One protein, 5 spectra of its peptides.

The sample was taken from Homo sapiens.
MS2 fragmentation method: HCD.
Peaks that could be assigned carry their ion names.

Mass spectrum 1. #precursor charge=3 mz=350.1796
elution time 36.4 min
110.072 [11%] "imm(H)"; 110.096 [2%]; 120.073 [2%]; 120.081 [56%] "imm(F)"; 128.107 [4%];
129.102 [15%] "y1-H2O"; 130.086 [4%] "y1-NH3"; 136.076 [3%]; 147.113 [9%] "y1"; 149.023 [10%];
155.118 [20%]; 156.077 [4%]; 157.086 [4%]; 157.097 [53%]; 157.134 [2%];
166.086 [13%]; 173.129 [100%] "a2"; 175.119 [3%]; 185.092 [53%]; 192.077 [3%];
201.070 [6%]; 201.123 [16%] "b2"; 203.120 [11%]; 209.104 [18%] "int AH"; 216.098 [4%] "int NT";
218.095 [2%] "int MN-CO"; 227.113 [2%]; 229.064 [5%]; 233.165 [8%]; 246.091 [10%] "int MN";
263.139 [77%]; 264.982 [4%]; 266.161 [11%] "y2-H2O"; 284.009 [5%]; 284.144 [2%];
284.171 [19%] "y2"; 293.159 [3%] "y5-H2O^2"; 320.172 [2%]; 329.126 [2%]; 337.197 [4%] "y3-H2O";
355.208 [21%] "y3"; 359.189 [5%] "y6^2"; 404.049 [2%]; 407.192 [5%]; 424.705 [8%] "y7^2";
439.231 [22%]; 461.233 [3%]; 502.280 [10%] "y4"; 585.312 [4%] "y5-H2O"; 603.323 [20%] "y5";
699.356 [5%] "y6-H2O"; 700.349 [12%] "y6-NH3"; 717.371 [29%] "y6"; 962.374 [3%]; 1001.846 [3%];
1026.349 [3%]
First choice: TVMNTFAHK (confidence 0.99)

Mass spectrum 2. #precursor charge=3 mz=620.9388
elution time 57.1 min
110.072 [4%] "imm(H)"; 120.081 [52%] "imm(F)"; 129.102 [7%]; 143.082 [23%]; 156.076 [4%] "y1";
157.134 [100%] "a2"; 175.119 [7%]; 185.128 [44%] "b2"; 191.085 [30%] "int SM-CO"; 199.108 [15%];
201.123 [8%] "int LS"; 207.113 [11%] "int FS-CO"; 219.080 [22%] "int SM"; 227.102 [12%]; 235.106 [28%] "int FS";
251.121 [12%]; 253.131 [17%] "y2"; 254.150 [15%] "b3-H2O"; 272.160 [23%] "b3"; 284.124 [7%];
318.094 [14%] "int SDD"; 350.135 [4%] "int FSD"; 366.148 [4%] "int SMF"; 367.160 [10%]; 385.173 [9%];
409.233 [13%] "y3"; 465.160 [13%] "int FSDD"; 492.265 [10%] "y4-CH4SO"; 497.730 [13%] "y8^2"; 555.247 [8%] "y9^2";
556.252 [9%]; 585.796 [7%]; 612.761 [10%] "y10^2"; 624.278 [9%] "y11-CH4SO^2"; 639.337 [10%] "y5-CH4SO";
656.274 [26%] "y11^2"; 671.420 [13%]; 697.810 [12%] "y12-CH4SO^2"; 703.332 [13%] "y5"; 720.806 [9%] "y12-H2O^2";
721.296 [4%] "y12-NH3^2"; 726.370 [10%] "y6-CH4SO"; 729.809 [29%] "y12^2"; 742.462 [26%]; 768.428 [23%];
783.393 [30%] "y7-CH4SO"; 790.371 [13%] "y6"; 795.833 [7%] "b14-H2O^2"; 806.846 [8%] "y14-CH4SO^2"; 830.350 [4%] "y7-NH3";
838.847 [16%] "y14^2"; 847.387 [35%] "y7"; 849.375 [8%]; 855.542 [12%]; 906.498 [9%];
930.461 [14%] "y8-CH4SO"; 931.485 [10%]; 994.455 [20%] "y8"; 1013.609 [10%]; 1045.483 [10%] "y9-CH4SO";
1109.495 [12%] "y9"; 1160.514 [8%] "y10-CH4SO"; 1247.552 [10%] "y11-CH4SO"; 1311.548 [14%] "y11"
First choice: ALSMFSDDFGSFM[+15.9949]RPH (confidence 0.99)

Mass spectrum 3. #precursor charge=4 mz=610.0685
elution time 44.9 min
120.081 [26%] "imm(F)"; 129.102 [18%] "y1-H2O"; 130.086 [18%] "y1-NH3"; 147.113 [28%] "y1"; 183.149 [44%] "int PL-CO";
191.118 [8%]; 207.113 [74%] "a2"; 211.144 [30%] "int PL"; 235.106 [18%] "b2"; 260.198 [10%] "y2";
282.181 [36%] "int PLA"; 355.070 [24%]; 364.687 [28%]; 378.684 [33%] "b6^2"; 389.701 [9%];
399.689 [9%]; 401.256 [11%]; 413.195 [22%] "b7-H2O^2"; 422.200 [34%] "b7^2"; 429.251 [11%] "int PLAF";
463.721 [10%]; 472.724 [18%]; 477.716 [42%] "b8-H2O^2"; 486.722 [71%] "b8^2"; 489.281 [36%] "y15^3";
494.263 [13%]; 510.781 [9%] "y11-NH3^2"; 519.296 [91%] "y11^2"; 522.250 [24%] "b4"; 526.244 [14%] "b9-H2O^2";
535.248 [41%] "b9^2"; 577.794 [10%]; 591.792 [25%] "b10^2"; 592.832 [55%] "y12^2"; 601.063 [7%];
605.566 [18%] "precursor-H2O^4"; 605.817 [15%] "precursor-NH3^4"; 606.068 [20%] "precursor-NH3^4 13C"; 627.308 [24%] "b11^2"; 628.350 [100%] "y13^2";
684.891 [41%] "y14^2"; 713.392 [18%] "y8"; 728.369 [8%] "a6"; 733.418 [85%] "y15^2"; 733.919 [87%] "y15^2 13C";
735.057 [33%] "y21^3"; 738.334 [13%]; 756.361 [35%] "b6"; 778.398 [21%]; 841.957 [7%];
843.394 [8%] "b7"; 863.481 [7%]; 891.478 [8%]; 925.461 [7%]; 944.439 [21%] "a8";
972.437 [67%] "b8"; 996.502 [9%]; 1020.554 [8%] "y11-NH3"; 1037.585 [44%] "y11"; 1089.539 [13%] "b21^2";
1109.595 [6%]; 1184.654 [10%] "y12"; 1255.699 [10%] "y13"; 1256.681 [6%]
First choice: SFMRPHSEPLAFPARPGGAGNIK (confidence 0.99)

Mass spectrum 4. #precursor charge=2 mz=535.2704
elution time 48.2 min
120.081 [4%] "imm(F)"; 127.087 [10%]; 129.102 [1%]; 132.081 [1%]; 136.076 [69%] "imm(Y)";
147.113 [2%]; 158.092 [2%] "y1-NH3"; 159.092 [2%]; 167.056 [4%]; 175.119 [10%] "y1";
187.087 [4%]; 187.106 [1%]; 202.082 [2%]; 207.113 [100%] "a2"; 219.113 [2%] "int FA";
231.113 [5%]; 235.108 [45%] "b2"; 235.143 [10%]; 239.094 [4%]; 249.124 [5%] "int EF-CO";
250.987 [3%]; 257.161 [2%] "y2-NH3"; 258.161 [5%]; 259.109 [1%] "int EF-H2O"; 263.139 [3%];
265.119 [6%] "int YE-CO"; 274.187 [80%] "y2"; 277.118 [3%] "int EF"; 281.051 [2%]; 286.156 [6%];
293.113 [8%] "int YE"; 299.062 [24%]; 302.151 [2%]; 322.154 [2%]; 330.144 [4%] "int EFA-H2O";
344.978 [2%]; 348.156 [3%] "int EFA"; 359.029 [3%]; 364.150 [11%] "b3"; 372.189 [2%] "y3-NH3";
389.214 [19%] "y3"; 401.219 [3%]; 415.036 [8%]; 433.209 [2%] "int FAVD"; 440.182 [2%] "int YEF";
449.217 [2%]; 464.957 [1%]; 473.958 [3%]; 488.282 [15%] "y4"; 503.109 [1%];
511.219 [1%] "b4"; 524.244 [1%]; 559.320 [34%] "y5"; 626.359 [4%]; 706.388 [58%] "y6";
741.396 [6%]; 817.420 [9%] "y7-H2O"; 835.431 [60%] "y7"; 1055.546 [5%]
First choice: AYEFAVDVR (confidence 0.99)

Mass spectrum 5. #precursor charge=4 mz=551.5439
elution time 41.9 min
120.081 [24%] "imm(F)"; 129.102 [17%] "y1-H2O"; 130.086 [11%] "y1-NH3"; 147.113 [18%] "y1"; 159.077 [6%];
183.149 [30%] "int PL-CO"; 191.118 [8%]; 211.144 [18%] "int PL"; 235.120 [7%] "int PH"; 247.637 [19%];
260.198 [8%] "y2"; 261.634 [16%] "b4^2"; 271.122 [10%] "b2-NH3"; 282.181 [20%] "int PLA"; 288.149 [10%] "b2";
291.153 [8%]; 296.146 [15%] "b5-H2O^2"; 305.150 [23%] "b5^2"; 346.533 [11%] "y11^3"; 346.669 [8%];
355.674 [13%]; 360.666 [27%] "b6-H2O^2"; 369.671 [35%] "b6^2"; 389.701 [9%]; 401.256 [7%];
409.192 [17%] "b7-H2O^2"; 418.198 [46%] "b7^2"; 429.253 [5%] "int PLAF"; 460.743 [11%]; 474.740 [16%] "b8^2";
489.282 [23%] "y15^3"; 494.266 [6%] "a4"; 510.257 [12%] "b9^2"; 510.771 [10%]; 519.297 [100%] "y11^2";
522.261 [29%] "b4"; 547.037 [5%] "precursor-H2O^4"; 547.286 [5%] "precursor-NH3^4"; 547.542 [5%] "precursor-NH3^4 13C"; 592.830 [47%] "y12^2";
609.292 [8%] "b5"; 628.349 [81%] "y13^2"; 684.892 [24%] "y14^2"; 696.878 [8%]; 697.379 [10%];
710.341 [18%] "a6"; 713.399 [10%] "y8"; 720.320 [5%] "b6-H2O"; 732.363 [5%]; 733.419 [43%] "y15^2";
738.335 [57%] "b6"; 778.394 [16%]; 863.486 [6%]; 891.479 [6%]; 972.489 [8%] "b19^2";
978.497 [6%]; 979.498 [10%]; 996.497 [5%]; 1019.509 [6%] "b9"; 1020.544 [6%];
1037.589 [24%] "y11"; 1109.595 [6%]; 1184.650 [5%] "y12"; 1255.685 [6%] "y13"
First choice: MRPHSEPLAFPARPGGAGNIK (confidence 0.99)

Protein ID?
Heat shock protein beta-7 (HSPB7, Q9UBY9).

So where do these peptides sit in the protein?
ALSMFSDDFGSFMRPH (44-59), SFMRPHSEPLAFPARPGGAGNIK (54-76), MRPHSEPLAFPARPGGAGNIK (56-76), AYEFAVDVR (81-89), TVMNTFAHK (117-125).

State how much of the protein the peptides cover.
Residue count: 51 covered of 170 total (30%).